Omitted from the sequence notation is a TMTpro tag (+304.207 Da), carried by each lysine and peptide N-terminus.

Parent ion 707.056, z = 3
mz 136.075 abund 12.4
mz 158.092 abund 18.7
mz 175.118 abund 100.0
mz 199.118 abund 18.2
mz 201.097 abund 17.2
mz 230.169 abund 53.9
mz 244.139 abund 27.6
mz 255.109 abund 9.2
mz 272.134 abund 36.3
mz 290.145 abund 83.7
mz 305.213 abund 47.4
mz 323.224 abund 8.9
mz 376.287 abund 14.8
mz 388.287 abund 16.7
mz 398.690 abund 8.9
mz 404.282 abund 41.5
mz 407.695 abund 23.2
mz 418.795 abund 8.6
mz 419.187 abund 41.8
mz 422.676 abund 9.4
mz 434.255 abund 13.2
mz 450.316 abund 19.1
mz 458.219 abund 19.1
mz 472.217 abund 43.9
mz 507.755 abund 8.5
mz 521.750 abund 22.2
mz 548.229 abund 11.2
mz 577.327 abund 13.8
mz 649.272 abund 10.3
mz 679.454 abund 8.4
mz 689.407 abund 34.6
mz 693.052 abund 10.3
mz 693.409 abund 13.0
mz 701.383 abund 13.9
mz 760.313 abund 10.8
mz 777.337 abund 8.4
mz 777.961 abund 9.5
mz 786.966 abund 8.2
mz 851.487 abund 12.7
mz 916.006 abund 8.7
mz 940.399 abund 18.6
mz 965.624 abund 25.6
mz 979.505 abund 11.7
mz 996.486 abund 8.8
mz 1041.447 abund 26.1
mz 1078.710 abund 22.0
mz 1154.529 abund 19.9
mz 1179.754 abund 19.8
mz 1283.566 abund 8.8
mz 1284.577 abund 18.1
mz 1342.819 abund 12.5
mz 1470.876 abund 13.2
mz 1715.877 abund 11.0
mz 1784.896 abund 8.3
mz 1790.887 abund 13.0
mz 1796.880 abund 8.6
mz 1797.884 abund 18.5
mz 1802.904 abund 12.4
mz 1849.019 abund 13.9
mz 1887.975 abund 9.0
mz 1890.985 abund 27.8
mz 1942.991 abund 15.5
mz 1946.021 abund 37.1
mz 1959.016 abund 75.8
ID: VKELTYQTEEDR 0.99
Molecular formula: C80[13C]14H153N19[15N]4O31 | Calculated mass: 2118.1454 Da | Neutral mass: 2118.146 Da
Marked peaks:
mz 136.075 abund 12.4 imm Y
mz 158.092 abund 18.7 y1-NH3+
mz 175.118 abund 100.0 y1+
mz 199.118 abund 18.2 ?
mz 201.097 abund 17.2 ?
mz 230.169 abund 53.9 ?
mz 244.139 abund 27.6 ?
mz 255.109 abund 9.2 ?
mz 272.134 abund 36.3 y2-H2O+
mz 290.145 abund 83.7 y2+
mz 305.213 abund 47.4 whole tag
mz 323.224 abund 8.9 ?
mz 376.287 abund 14.8 a1+
mz 388.287 abund 16.7 ?
mz 398.690 abund 8.9 ?
mz 404.282 abund 41.5 b1+
mz 407.695 abund 23.2 ?
mz 418.795 abund 8.6 b2++
mz 419.187 abund 41.8 y3+
mz 422.676 abund 9.4 ?
mz 434.255 abund 13.2 ?
mz 450.316 abund 19.1 ?
mz 458.219 abund 19.1 ?
mz 472.217 abund 43.9 ?
mz 507.755 abund 8.5 ?
mz 521.750 abund 22.2 ?
mz 548.229 abund 11.2 y4+
mz 577.327 abund 13.8 ?
mz 649.272 abund 10.3 y5+
mz 679.454 abund 8.4 ?
mz 689.407 abund 34.6 ?
mz 693.052 abund 10.3 ?
mz 693.409 abund 13.0 ?
mz 701.383 abund 13.9 precursor-NH3+++
mz 760.313 abund 10.8 y6-NH3+
mz 777.337 abund 8.4 y6+
mz 777.961 abund 9.5 ?
mz 786.966 abund 8.2 ?
mz 851.487 abund 12.7 ?
mz 916.006 abund 8.7 ?
mz 940.399 abund 18.6 y7+
mz 965.624 abund 25.6 b3+
mz 979.505 abund 11.7 ?
mz 996.486 abund 8.8 ?
mz 1041.447 abund 26.1 y8+
mz 1078.710 abund 22.0 b4+
mz 1154.529 abund 19.9 y9+
mz 1179.754 abund 19.8 b5+
mz 1283.566 abund 8.8 y10+
mz 1284.577 abund 18.1 ?
mz 1342.819 abund 12.5 b6+
mz 1470.876 abund 13.2 b7+
mz 1715.877 abund 11.0 y11+
mz 1784.896 abund 8.3 ?
mz 1790.887 abund 13.0 ?
mz 1796.880 abund 8.6 ?
mz 1797.884 abund 18.5 ?
mz 1802.904 abund 12.4 ?
mz 1849.019 abund 13.9 ?
mz 1887.975 abund 9.0 ?
mz 1890.985 abund 27.8 ?
mz 1942.991 abund 15.5 ?
mz 1946.021 abund 37.1 ?
mz 1959.016 abund 75.8 ?

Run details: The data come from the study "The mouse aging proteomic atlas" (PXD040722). Source species: Mus musculus. Conditions of this sample: strain: C57BL/6J; genotype: wild type; mixed in run: ages 6, 15, 24 and 30 months. Peptides were produced with trypsin as the protease. Recorded on Orbitrap Fusion Lumos.